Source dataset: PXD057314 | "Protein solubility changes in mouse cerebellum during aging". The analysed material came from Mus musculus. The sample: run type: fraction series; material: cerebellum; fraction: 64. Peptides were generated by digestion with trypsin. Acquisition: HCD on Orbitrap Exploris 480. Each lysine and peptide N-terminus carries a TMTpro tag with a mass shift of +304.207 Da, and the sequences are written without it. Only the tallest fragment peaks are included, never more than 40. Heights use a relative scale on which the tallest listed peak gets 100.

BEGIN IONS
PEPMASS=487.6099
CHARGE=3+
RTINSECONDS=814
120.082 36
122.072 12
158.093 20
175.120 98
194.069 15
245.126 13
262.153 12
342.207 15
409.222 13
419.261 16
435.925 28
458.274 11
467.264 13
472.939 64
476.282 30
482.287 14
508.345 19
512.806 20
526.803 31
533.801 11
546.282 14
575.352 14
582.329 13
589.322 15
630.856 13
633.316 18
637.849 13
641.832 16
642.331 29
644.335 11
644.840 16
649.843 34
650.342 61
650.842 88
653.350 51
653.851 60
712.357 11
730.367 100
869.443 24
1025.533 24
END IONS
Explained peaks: y1 +R (175.120); y2 +S (262.153); y3 +F (409.222); y4 +H (546.282); y5 +S (633.316); y6 +P (730.367); b1 +N (419.261); b2 +G (476.282); b3 +V (575.352); b6++ +RPS (458.274); b7++ +H (526.803); y1-NH3 (158.093); y2-NH3 (245.126); y6-H2O (712.357); y7-NH3 (869.443); y9-NH3 (1025.533); Imm-F (120.082)
Sequences that fit:
#1 NGVRPSHFSR 0.99
Modifications: only the fixed ones | Formula: C57[13C]7H102N20[15N]2O17 | Precursor mass error: +7.5 ppm | Bonds covered: 9 of 9 | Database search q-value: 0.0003 | From protein: Small ribosomal subunit protein eS19 (Rps19, Q9CZX8) | Location: 85-94 | Observed mass: 1459.808 Da | Order not shown by the fragments: none